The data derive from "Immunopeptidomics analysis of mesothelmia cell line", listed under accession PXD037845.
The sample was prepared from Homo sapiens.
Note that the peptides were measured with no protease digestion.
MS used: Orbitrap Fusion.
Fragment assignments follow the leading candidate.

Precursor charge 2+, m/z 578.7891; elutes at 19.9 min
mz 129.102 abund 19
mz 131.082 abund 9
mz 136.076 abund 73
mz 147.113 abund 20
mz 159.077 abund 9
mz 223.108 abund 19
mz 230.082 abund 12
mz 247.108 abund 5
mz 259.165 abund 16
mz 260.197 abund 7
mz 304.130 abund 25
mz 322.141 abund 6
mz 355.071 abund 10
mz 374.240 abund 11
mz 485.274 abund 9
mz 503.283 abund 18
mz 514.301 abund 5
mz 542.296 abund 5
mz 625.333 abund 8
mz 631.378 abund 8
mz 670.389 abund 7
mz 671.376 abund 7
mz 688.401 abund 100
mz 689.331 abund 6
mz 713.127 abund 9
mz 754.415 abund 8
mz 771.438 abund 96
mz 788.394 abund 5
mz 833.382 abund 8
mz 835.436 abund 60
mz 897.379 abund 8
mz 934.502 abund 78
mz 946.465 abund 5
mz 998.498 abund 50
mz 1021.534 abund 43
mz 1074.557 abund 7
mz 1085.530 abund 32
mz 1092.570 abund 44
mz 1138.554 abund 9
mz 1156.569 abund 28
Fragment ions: 147.113 [y(1) +K], 260.197 [y(2) +L], 374.240 [y(3) +N], 503.283 [y(4) +E], 631.378 [y(5) +K], 688.401 [y(6) +G], 835.436 [y(7) +M[Oxidation]], 998.498 [y(8) +Y], 1085.530 [y(9) +S], 159.077 [b(2) +AS], 322.141 [b(3) +Y], 897.379 [b(8)], 129.102 [y(1)-H2O], 485.274 [y(4)-H2O], 670.389 [y(6)-H2O], 671.376 [y(6)-NH3], 771.438 [y(7)-CH4SO], 934.502 [y(8)-CH4SO], 1021.534 [y(9)-CH4SO], 304.130 [b(3)-H2O], 833.382 [b(8)-CH4SO], 946.465 [b(9)-CH4SO], 131.082 [a(2)], 1156.569 [p], 136.076 [imm. Y]
Match: ASYM[Oxidation]GKENLK - 0.99
Modified residues: oxidation on M4 | Matched intensity: 81% | Measured neutral mass: 1155.564 Da